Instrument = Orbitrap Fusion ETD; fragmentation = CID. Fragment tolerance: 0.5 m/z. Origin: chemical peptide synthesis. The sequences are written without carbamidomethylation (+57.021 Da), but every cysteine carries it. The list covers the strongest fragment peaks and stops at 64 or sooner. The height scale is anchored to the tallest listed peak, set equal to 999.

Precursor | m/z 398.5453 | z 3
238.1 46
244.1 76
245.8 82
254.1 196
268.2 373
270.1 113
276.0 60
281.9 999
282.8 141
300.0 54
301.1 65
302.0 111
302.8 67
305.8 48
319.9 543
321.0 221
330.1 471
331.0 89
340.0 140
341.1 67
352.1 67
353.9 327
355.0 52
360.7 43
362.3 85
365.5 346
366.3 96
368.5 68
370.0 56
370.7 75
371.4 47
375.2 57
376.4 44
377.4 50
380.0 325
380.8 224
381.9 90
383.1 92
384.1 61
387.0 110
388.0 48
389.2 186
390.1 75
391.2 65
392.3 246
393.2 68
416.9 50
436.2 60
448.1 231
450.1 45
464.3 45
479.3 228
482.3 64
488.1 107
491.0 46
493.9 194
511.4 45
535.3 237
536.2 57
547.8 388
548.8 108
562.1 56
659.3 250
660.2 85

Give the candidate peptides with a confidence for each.
VHRAAPACSPK (near certain)

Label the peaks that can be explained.
244.1 [y2], 268.2 [b5++], 281.9 [y5++], 319.9 [y9+++], 330.1 [y6++], 365.5 [y7++ or y10+++], 464.3 [b4], 479.3 [y9++], 535.3 [b5], 536.2 [b5 iso1], 547.8 [y10++], 659.3 [y6], 660.2 [y6 iso1]

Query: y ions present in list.
y2, y5, y6, y9 and y10.

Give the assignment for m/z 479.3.
m/z 479.3 is assigned as y9++, that is, the last 9 residues (RAAPACSPK), charge 2+.

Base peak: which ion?
For m/z 281.9, the assignment is y5++: the last 5 residues (ACSPK), charge 2+.

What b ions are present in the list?
b4 and b5.